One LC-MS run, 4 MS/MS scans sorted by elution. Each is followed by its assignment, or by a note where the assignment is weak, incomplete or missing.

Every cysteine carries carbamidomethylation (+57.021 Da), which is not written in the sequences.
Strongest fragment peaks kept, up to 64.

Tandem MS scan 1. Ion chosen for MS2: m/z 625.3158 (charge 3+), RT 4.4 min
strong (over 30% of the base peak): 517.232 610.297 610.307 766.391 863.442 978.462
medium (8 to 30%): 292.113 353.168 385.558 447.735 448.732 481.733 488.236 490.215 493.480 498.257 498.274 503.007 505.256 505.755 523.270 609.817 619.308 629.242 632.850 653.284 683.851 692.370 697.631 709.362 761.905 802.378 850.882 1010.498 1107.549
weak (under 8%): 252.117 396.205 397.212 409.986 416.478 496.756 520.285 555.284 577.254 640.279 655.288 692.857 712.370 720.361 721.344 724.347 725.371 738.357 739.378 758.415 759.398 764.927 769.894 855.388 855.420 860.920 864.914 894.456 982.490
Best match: HNTHYIKDPGVSGYQR at M+2
Confidence: 0.99
Runners-up: n/a
Order not shown by the fragments: H1-H4, I6-K7, G13-R16
Matched peaks: {"523.270": "y4+", "610.297": "y5+ +S", "709.362": "y6+ +V", "766.391": "y7+ +G", "863.442": "y8+ +P", "978.462": "y9+ +D", "490.215": "b4+", "653.284": "b5+ +Y", "894.456": "b7+ +IK", "447.735": "b7++", "505.256": "b8++ +D", "505.755": "b8++ isotope"}

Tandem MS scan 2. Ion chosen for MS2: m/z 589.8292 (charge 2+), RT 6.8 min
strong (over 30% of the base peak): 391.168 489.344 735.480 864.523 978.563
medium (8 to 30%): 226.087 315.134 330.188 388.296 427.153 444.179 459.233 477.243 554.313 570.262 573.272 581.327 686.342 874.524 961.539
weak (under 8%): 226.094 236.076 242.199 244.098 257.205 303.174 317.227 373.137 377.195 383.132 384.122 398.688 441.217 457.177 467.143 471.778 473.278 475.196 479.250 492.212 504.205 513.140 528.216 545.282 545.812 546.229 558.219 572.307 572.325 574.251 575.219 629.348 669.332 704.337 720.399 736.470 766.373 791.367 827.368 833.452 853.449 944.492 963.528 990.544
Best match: AENEFVTVK(+14.02)K
Confidence: 0.80
Runners-up: AENEFVTVKK(+14.02), probability 0.05
Matched peaks, taking the likeliest candidate: {"388.296": "y3+ +VK(+14.02)K", "489.344": "y4+ +T", "735.480": "y6+ +FV", "864.523": "y7+ +E", "978.563": "y8+ +N", "554.313": "y9++ +E", "315.134": "b3+ +AEN", "444.179": "b4+ +E", "791.367": "b7+ +FVT", "961.539": "y8-NH3+", "427.153": "b4-NH3+", "581.327": "precursor-NH3++", "244.098": "int(EN)", "373.137": "int(ENE)", "391.168": "int(NEF)", "477.243": "int(EFVT)"}

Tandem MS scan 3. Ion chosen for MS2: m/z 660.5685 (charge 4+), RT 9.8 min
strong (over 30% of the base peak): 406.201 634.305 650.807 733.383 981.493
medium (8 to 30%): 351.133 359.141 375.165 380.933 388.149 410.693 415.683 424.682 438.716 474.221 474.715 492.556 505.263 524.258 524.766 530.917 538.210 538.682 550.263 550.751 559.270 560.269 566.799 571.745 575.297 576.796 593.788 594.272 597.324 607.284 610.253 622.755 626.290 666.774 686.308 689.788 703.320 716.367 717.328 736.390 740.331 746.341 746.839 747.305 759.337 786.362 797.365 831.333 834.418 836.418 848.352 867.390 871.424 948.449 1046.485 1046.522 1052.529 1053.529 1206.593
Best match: LHDEDHTVVASNN(+0.98)GPAFTVEVDGSK
Confidence: 0.70
Runners-up: LHDEDHTVVASNNGPAFTVEVDGSK at M+1, probability 0.15; LHDEDHTVVASN(+0.98)NGPAFTVEVDGSK, probability 0.10
Matched peaks, taking the likeliest candidate: {"406.201": "y4+", "505.263": "y5+ +V", "634.305": "y6+ +E", "733.383": "y7+ +V", "834.418": "y8+ +T", "981.493": "y9+ +F", "1052.529": "y10+ +A", "575.297": "y11++ +P", "1206.593": "y12+ +G", "797.365": "y16++", "610.253": "b5+", "747.305": "b6+ +H", "848.352": "b7+ +T", "424.682": "b7++", "474.221": "b8++ +V", "1046.485": "b9+ +V", "559.270": "b10++ +A", "717.328": "b13++ +SNN(+0.98)", "415.683": "b7-H2O++", "550.263": "b10-H2O++", "593.788": "b11-H2O++", "650.807": "b12-H2O++", "388.149": "int(ASNN(+0.98))", "1053.529": "y10+ isotope"}

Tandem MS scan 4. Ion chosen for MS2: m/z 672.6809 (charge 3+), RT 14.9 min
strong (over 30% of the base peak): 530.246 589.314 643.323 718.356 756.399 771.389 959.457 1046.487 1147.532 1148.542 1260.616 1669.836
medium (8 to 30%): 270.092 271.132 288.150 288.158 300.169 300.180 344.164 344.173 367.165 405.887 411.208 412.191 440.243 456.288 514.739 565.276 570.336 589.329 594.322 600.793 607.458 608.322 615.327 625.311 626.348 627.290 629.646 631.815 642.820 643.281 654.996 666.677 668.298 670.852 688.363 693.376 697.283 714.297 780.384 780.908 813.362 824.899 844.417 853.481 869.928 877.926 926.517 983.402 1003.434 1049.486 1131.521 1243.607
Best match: INTQWLLTSGTT(-18.01)EANAWK
Confidence: 0.50
Runners-up: INTQWLLTSGT(-18.01)TEANAWK, probability 0.35
Matched peaks, taking the likeliest candidate: {"589.314": "y5+", "718.356": "y6+ +E", "959.457": "y9+ +GTT(-18.01)", "1046.487": "y10+ +S", "1147.532": "y11+ +T", "1260.616": "y12+ +L", "780.384": "y14++ +WL", "844.417": "y15++ +Q", "643.323": "b5+", "756.399": "b6+ +L", "514.739": "y10-H2O++", "565.276": "y11-H2O++", "1243.607": "y12-NH3+", "771.389": "y14-H2O++", "1669.836": "y15-H2O+", "625.311": "b5-H2O+", "615.327": "a5+", "666.677": "precursor-H2O+++", "300.169": "int(WL)", "1148.542": "y11+ isotope"}

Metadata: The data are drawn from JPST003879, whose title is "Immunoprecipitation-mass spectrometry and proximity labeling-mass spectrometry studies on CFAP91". The material is from Mus musculus. The study asks which proteins interact with or lie close to the radial spoke 3 protein CFAP91 in mouse testis and sperm. Testis lysates from wild-type mice and from Cfap91 knockout mice rescued with a CFAP91-BioID2-3xFLAG transgene were immunoprecipitated with anti-FLAG. Sperm from the same genotypes were biotin-labelled and streptavidin pull-downs were analysed by LC-MS/MS. The peptides result from digestion with trypsin.